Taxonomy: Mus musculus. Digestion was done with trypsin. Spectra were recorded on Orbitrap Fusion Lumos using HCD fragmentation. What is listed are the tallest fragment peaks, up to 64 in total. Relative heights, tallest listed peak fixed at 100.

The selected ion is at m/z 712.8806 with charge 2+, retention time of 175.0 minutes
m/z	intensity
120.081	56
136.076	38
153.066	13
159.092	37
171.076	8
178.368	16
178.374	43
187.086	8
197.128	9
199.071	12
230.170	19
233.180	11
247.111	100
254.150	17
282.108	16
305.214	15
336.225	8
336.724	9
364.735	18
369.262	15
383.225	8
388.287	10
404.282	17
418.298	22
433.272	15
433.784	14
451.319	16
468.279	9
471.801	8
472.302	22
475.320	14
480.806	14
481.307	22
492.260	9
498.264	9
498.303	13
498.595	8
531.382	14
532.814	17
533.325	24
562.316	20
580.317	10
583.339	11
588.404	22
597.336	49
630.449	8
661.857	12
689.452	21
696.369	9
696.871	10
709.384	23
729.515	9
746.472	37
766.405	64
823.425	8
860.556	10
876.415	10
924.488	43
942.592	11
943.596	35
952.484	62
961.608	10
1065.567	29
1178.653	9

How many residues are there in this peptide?
Residues: 9.

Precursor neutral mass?
Multiplying (m/z − 1.00728) by 2 gives a neutral mass of 1423.747 Da.

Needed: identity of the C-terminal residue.
M, that is, methionine.

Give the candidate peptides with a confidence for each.
1. [+304.2071]-QEFGWIIPM	0.99

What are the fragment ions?
* 120.081 = F immonium
* 159.092 = W immonium
* 247.111 = y2
* 305.214 = intact tag
* 433.272 = b1
* 562.316 = b2
* 709.384 = b3
* 766.405 = b4
* 924.488 = a5
* 952.484 = b5
* 1065.567 = b6
* 1178.653 = b7

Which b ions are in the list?
b1, b2, b3, b4, b5, b6 and b7.

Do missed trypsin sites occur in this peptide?
The peptide contains none.

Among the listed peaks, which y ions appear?
y2.

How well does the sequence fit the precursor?
Taking 712.8820 as the calculated m/z, the error equals -2.0 ppm.